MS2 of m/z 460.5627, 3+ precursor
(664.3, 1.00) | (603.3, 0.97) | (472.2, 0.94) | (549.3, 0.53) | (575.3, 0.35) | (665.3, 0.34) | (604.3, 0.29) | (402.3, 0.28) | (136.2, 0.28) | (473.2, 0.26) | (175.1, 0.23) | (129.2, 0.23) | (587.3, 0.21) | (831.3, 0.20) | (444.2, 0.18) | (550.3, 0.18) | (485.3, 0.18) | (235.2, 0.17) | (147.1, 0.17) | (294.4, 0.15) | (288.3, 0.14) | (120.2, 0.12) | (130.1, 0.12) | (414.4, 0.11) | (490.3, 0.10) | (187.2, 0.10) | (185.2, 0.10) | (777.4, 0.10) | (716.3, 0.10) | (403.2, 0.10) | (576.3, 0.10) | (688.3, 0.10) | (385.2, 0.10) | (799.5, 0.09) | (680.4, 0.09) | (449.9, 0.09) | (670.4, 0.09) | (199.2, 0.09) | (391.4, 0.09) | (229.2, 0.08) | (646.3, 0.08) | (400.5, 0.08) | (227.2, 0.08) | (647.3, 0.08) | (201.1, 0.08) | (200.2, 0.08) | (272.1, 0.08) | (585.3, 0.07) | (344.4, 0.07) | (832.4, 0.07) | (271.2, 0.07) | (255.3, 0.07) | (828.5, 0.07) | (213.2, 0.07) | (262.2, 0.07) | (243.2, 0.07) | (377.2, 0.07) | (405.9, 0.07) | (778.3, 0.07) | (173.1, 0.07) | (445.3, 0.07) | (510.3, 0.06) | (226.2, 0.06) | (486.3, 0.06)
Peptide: DRAEMIDFNIR
Match probability: 99%
Elemental formula: C58H94N18O19S | Calculated monoisotopic mass: 1378.6663 Da | Error: -0.0 ppm | Protein match: Junctional adhesion molecule B (Jam2, Q9JI59) | Protein positions: 86-96 | Protein's organism: Mus musculus
Assigned peaks: y5 at 664.3; b5 or b10++ at 603.3; b4 at 472.2; y4 at 549.3; y5 isotope at 665.3; y3 at 402.3; b4 isotope at 473.2; y1 at 175.1; b7 at 831.3; a4 at 444.2; y4 isotope at 550.3; y2 at 288.3; immonium F at 120.2; y6 at 777.4; b6 at 716.3; y3 isotope at 403.2; y3-NH3 at 385.2; b2 at 272.1; b5-H2O at 585.3; b7 isotope at 832.4; y2-NH3 at 271.2; y6 isotope at 778.3; y8-H2O++ at 510.3

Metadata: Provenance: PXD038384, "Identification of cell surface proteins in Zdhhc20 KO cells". The specimen is from Mus musculus. ZDHHC20, a palmitoyl transferase found in an shRNA screen to promote the metastatic outgrowth of pancreatic cancer cells, was knocked out by CRISPR/Cas9 in mouse pancreatic cancer cells. The cell surface proteome of the knockout cells was compared with that of the parental cells. Cleavage enzyme: trypsin. Fragmentation was carried out by HCD, with Orbitrap Fusion Lumos as the instrument. The fragment scans are low resolution (about ±0.5 m/z).